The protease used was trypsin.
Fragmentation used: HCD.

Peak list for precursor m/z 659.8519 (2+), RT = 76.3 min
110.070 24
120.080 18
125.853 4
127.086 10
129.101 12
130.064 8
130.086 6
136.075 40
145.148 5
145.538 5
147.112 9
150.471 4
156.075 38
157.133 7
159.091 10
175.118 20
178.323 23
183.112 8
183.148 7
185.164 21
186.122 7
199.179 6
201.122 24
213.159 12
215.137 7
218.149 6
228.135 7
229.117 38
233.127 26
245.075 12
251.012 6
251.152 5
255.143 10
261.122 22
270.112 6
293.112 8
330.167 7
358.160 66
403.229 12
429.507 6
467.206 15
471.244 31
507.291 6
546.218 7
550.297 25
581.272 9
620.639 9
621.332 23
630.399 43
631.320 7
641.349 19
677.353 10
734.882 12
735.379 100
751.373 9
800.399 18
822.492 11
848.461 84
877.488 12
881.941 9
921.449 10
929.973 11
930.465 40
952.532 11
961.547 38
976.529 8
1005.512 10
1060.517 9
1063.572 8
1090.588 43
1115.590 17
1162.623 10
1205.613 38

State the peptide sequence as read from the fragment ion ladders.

Precursor m/z 659.8519 at 2+ works out to 1317.689 Da neutral mass.

y ions, from the C-terminus, starting at water plus a proton (19.018):
y1 175.118: +156.100 = R
y3 403.229: +228.111 = a gap that may be D + L/I, or E + V, or M + P (this step gives no order)
y4 550.297: +147.068 = F
y5 621.332: +71.035 = A
y6 735.379: +114.047 = N
y7 848.461: +113.082 = L/I
y8 961.547: +113.086 = L/I
y9 1090.588: +129.041 = E
y10 1205.613: +115.025 = D
Step from the last y ion to MH+: 113.08 = L/I

Starting from a proton (1.007), the b series reads from the N-terminus:
b2 229.117: +228.110 = a gap that may be D + L/I, or E + V, or M + P (this step gives no order)
b3 358.160: +129.043 = E
b4 471.244: +113.084 = L/I

These steps get as far as LDELLNAF[228.111]R, leaving the gaps open. Leu and Ile weigh the same, so both are written L.

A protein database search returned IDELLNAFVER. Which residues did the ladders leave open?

VE weighs 228.111, for the gap of 228.111.
Peptide mass: 1317.693 Da (calculated).

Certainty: high
Matched peaks: 735.379 y6 | 848.461 y7 | 358.160 b3 | 1090.588 y9 | 229.117 b2 | 1205.613 y10 | 961.547 y8 | 471.244 b4 | 550.297 y4 | 201.122 a2 | 621.332 y5 | 175.118 y1 | 120.080 imm. F | 403.229 y3 | 245.075 internal DE | 228.135 internal LN | 330.167 a3